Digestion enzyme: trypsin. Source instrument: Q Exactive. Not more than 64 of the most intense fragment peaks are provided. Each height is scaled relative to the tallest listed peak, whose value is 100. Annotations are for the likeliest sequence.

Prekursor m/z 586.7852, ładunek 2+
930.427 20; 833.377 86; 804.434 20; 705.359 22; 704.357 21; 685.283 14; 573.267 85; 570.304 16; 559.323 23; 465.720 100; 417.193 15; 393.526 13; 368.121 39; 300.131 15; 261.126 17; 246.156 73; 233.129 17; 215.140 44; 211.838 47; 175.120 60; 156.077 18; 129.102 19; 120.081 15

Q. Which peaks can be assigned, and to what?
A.
m/z 175.120: y1
m/z 215.140: a2
m/z 233.129: int. PY-28
m/z 246.156: y2
m/z 261.126: int. PY
m/z 417.193: y7^2
m/z 465.720: y8^2
m/z 573.267: y5
m/z 685.283: int. PPYPDD
m/z 833.377: y7
m/z 930.427: y8

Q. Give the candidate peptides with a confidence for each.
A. {"ELPPYPDDAR": 0.99}